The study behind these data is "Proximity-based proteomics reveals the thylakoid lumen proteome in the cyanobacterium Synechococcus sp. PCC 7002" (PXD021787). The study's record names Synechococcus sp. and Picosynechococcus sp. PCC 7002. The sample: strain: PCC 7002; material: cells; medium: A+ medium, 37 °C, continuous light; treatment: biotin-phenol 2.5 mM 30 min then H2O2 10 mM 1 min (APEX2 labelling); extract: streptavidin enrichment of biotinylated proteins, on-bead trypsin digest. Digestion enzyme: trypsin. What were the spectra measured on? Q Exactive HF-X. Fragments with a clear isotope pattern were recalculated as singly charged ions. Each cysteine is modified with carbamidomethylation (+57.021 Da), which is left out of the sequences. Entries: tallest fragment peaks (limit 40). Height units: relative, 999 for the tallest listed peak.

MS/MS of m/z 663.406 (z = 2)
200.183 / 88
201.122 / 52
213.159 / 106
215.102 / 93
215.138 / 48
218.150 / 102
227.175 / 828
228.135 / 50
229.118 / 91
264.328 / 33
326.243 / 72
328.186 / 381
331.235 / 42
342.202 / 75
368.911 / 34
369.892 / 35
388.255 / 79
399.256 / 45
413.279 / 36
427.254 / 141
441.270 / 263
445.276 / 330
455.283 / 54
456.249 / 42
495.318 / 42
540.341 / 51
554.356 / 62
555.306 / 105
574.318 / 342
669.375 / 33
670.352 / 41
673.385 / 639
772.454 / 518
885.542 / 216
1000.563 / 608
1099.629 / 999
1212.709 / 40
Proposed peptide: LIVDLVVEGGLAK [confident, 99%]
Molecular formula: C61H108N14O18; Intensity explained: 89%; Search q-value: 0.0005; Precursor neutral mass: 1324.797 Da; Residues whose order the peaks leave open: A12-K13
Identified fragments:
218.15  y2
331.24  y3
388.26  y4
445.28  y5
574.32  y6
673.39  y7
772.45  y8
885.54  y9
1000.56  y10
1099.63  y11
1212.71  y12
227.18  b2
326.24  b3
441.27  b4
554.36  b5
201.12  y2-NH3
213.16  internal IV
215.10  internal VD
228.14  internal GGL
229.12  internal DL
328.19  internal IVD
427.25  internal VDLV